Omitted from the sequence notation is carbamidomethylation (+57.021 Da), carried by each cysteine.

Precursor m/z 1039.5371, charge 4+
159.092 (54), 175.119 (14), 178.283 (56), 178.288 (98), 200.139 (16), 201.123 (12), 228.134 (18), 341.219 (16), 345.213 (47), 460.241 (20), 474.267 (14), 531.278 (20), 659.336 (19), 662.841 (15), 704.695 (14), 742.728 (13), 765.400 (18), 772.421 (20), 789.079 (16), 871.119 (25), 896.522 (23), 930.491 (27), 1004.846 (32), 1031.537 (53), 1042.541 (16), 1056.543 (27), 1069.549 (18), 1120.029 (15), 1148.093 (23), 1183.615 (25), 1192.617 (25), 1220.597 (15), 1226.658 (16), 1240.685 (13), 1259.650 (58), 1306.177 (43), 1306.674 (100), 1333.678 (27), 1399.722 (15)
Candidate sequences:
1. NIILAAHTTHDHIVHFYQLSALDWVDITSALQADPTK | fairly high, 90%
Chemical formula: C189H288N50O56; Monoisotopic mass: 4154.1225 Da; Explained intensity: 60%; Bonds covered: 13 of 36; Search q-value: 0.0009; Source protein: Hydrogenase-2 large chain (hybC, P0ACE1); Protein positions: 93-129; Protein's organism: Escherichia coli; Stretches of unproven order: N1-I2, L4-H12, I13-Q18, L19-D23, W24-V25, D26-I27, S29-A30, P35-K37
Explained peaks: 345.213 = y(3), 460.241 = y(4), 531.278 = y(5), 659.336 = y(6), 772.421 = y(7), 930.491 = y(9), 1031.537 = y(10), 1259.650 = y(12), 228.134 = b(2), 341.219 = b(3), 662.841 = b(12)++, 1056.543 = b(18)++, 704.695 = b(18)+++, 1306.177 = b(23)++, 871.119 = b(23)+++, 1306.674 = b(12)-H2O, 1148.093 = b(20)-NH3++, 1183.615 = b(21)-NH3++, 200.139 = a(2), 201.123 = int. LS, 159.092 = immonium W

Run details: The origin of the sample is Escherichia coli. Sample conditions: run type: fraction series; strain: K12; material: affinity pull-down eluate from cell lysate; genotype: SPA-tagged yacL; treatment: anti-FLAG pull-down, bait YacL; extract: sulfo-SDA crosslinked tryptic peptides, peptide size exclusion fraction; fraction: SEC fraction 05. The enzyme used for digestion was trypsin. MS instrument: Orbitrap Fusion Lumos.